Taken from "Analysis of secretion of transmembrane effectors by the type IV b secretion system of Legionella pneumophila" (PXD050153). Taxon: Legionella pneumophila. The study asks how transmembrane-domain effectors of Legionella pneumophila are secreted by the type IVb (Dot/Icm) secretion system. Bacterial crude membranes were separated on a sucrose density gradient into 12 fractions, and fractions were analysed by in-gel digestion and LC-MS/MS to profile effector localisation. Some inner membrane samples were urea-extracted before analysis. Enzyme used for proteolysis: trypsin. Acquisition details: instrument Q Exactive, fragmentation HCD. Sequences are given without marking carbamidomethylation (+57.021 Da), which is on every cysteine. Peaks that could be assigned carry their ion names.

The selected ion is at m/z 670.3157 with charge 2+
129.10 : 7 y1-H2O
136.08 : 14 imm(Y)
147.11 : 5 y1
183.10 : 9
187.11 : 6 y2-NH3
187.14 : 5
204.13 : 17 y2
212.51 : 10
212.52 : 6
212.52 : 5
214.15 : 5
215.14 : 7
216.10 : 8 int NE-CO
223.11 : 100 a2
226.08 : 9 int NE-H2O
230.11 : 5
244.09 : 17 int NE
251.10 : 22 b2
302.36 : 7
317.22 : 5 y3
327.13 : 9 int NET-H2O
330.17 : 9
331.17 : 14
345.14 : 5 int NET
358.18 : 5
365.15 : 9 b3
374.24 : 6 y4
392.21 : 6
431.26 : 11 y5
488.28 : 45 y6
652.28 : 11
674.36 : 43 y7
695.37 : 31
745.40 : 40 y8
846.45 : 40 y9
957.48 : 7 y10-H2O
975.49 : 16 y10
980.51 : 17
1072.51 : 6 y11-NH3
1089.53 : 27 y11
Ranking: {"SYNETAWGGGLGK": "very strong"}
Modified residues: none
Chemical formula: C59H86N16O20
Theoretical neutral mass: 1338.6204 Da
Mass error: -2.7 ppm
Explained intensity: 76%
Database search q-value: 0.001
Protein match: Lipid A acyltransferase PagP (pagP, Q5ZZI5)
Organism: Legionella pneumophila
Order not shown by the fragments: S1-Y2